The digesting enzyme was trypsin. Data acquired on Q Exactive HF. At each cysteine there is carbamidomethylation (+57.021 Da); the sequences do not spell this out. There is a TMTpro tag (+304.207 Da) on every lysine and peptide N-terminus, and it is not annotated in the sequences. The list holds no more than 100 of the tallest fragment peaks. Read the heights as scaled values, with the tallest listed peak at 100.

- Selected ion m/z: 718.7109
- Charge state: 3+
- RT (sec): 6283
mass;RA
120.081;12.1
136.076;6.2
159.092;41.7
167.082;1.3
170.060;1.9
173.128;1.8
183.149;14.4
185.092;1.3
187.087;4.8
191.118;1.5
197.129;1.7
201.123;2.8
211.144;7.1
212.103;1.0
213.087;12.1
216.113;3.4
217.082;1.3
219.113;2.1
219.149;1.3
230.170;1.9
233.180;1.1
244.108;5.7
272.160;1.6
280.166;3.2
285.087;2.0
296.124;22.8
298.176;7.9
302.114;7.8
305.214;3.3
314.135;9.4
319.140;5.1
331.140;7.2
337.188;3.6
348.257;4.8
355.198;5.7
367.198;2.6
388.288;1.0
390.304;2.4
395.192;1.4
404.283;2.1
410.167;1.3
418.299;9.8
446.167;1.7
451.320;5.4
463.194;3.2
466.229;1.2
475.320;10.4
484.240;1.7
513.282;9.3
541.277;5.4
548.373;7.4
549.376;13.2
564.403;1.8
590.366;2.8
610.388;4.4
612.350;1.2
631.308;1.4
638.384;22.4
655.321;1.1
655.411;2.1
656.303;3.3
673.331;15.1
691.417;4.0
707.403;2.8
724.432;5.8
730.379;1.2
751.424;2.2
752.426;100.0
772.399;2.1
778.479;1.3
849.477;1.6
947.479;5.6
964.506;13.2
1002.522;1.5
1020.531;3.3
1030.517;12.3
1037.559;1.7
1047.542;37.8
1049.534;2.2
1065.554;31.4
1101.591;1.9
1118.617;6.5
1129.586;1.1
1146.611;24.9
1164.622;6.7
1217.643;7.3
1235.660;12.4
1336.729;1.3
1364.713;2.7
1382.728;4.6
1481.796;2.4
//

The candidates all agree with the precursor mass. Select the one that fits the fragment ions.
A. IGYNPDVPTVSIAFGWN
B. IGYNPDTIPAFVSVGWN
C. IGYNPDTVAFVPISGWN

C, peptide IGYNPDTVAFVPISGWN. Matches among the b and y ions: 7 for A, 8 for B and 15 for C.

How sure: high, 99%
Labelled peaks: 120.081 immonium F; 136.076 immonium Y; 159.092 immonium W; 173.128 internal-TV-CO; 183.149 internal-PI-CO; 185.092 internal-PD-CO; 191.118 internal-AF-CO; 197.129 internal-VP; 201.123 internal-TV; 211.144 internal-PI; 212.103 internal-NP; 213.087 internal-PD; 216.113 internal-GW-CO; 217.082 internal-DT; 219.113 internal-AF; 244.108 internal-GW; 272.160 internal-TVA; 280.166 internal-PIS-H2O; 296.124 internal-PDT-H2O; 298.176 internal-PIS; 302.114 y2-NH3; 305.214 tag ion; 314.135 internal-PDT; 319.140 y2; 331.140 internal-SGW; 355.198 internal-PISG; 390.304 a1; 418.299 b1; 446.167 y4-NH3; 463.194 y4; 475.320 b2; 484.240 internal-PDTVA; 541.277 internal-PISGW; 610.388 a3; 631.308 internal-PDTVAF; 638.384 b3; 655.321 y6-H2O; 656.303 y6-NH3; 673.331 y6; 724.432 a4; 752.426 b4; 772.399 y7; 849.477 b5; 947.479 b6-NH3; 964.506 b6; 1037.559 a7; 1047.542 b7-H2O; 1065.554 b7; 1146.611 b8-H2O; 1164.622 b8; 1217.643 b9-H2O; 1235.660 b9; 1364.713 b10-H2O; 1382.728 b10; 1481.796 b11